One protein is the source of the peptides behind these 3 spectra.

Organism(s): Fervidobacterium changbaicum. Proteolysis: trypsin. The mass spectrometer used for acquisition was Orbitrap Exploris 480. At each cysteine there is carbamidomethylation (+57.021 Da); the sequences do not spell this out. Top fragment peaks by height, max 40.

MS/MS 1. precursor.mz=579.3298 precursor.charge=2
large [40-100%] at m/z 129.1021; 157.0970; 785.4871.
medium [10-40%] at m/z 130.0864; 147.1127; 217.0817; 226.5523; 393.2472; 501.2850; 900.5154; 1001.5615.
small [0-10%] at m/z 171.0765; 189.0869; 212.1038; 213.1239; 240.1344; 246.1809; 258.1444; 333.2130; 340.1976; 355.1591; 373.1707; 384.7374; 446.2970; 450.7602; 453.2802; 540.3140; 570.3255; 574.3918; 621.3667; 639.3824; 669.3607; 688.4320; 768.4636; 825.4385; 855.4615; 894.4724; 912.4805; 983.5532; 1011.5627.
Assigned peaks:
  147.1127 y1 +K
  246.1809 y2 +V
  333.2130 y3 +S
  446.2970 y4 +L
  574.3918 y5 +K
  688.4320 y6 +N
  785.4871 y7 +P
  393.2472 y7++
  900.5154 y8 +D
  450.7602 y8++
  1001.5615 y9 +T
  501.2850 y9++
  157.0970 b2 +GV
  258.1444 b3 +T
  373.1707 b4 +D
  825.4385 b8
  912.4805 b9 +S
  130.0864 y1-NH3
  768.4636 y7-NH3
  384.7374 y7-NH3++
  983.5532 y9-H2O
  240.1344 b3-H2O
  355.1591 b4-H2O
  894.4724 b9-H2O
  129.1021 a2
  570.3255 precursor-H2O++
  189.0869 TD-CO internal
  212.1038 PN internal
  217.0817 TD internal
  340.1976 PNK internal
  453.2802 PNKL internal
  540.3140 PNKLS internal
  639.3824 PNKLSV internal
Peptide candidates:
* GVTDPNKLSVK - 0.99

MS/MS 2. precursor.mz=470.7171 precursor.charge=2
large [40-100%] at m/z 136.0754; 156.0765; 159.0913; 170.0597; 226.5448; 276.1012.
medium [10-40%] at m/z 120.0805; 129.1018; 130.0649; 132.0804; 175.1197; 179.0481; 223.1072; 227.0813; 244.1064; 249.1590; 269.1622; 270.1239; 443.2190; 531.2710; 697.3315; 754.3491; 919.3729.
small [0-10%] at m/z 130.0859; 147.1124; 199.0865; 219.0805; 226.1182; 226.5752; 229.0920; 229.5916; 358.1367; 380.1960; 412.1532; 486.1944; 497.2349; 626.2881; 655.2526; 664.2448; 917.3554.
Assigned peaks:
  156.0765 y1 +H
  269.1622 y2 +I
  626.2881 y5 +NNE
  697.3315 y6 +A
  754.3491 y7 +G
  244.1064 b2 +WG
  380.1960 y3-H2O
  655.2526 b6-NH3
  358.1367 NNE internal
  159.0913 imm(W)
Peptide candidates:
* WGANNEIH - 0.99

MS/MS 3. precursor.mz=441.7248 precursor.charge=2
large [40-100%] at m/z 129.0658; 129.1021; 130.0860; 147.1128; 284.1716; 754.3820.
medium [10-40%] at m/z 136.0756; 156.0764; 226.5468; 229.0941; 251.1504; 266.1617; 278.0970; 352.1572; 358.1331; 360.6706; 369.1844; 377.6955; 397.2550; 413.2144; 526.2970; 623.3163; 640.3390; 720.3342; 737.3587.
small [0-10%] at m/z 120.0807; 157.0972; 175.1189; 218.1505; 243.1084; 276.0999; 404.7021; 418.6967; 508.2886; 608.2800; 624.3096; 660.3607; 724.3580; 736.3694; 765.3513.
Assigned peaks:
  147.1128 y1 +K
  284.1716 y2 +H
  397.2550 y3 +I
  526.2970 y4 +E
  640.3390 y5 +N
  754.3820 y6 +N
  377.6955 y6++
  413.2144 y7++ +A
  129.0658 b2 +GA
  243.1084 b3 +N
  129.1021 y1-H2O
  130.0860 y1-NH3
  266.1617 y2-H2O
  508.2886 y4-H2O
  623.3163 y5-NH3
  736.3694 y6-H2O
  737.3587 y6-NH3
  369.1844 y6-NH3++
  404.7021 y7-NH3++
  229.0941 NN internal
  251.1504 IH internal
  358.1331 NNE internal
Peptide candidates:
* GANNEIHK - 0.99

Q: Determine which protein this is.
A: Carbohydrate family 9 binding domain-like (CBS1_04810, A0ABX5QRU5).

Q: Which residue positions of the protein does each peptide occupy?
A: WGANNEIH (55-62), GANNEIHK (56-63), GVTDPNKLSVK (168-178).

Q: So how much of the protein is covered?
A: Of the 228 residues in the protein, the peptides cover 20, or 9%.